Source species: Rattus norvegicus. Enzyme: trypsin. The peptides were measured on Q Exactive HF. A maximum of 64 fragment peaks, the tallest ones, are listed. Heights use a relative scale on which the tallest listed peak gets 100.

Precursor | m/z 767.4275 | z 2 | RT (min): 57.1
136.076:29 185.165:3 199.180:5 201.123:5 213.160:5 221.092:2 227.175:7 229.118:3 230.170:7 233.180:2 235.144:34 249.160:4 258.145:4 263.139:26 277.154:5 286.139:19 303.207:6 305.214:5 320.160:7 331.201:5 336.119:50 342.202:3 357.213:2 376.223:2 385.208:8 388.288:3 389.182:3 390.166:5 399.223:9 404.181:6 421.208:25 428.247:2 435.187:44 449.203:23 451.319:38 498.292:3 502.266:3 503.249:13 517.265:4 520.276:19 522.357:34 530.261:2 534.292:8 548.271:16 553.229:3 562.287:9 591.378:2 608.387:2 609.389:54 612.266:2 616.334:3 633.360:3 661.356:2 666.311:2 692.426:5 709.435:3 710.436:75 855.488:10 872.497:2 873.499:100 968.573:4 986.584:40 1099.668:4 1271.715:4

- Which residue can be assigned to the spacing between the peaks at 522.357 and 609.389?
  The separation is 87.032, consistent with serine (S) at residue mass 87.032.

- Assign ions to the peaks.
  451.319: y1 +K[TMTpro], 522.357: y2 +A, 609.389: y3 +S, 710.436: y4 +T, 873.499: y5 +Y, 986.584: y6 +I, 1099.668: y7 +I, 1271.715: y9 +GD, 263.139: b2 +VY, 320.160: b3 +G, 435.187: b4 +D, 548.271: b5 +I, 661.356: b6 +I, 591.378: y3-H2O, 692.426: y4-H2O, 855.488: y5-H2O, 428.247: y5-H2O 2+, 968.573: y6-H2O, 530.261: b5-H2O, 235.144: a2, 520.276: a5, 633.360: a6, 199.180: internal II-CO, 201.123: internal DI-CO, 221.092: internal YG, 227.175: internal II, 229.118: internal DI, 249.160: internal IY-CO, 277.154: internal IY, 286.139: internal GDI, 336.119: internal YGD, 342.202: internal DII, 399.223: internal GDII, 449.203: internal YGDI, 136.076: Imm-Y, 305.214: intact tag

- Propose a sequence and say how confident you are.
  VYGDIIYTSAK[TMTpro] 0.99